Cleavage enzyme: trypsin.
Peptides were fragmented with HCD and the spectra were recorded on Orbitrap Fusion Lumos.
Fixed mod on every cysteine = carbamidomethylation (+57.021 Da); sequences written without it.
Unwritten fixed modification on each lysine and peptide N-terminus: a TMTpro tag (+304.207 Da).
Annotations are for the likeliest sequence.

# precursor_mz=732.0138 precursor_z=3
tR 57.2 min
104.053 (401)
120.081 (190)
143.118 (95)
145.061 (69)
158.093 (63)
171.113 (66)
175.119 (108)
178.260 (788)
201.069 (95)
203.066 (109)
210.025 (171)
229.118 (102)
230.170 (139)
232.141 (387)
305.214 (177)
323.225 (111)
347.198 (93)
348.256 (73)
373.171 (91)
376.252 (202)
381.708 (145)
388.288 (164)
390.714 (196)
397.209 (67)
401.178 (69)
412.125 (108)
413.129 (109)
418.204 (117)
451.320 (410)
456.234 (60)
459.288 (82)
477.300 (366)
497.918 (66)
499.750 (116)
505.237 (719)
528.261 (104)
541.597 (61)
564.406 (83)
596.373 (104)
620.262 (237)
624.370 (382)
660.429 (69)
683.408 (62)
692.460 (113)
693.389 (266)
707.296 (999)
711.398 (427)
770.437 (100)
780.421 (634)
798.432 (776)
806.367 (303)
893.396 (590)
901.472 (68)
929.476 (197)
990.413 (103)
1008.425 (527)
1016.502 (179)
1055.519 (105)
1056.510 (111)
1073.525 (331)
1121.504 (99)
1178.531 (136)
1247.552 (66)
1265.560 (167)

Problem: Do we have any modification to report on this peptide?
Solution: The answer is no.

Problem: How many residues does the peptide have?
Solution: Peptide length = 19 residues.

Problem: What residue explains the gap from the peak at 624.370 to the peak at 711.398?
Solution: Spacing 87.028 -> serine (S), residue mass 87.032.

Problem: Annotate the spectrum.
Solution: 175.119 [y1], 232.141 [y2], 418.204 [y4], 505.237 [y5], 620.262 [y6], 707.296 [y7], 806.367 [y8], 893.396 [y9], 1008.425 [y10], 1121.504 [y11], 1178.531 [y12], 1265.560 [y13], 376.252 [b1], 477.300 [b2], 624.370 [b3], 711.398 [b4], 798.432 [b5], 929.476 [b6], 1016.502 [b7], 1073.525 [b8], 158.093 [y1-NH3], 401.178 [y4-NH3], 990.413 [y10-H2O], 1247.552 [y13-H2O], 459.288 [b2-H2O], 693.389 [b4-H2O], 780.421 [b5-H2O], 1055.519 [b8-H2O], 348.256 [a1], 596.373 [a3], 683.408 [a4], 770.437 [a5], 901.472 [a6], 143.118 [internal-GL-CO], 145.061 [internal-SG], 171.113 [internal-GL], 203.066 [internal-DS], 229.118 [internal-LD], 373.171 [internal-SGLD], 104.053 [M immonium], 120.081 [F immonium], 305.214 [tag ion]

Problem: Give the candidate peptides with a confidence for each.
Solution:
1. ATFSSMSGLDSVSDSGEGR (confidence 99%)

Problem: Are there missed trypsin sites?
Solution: No site was missed.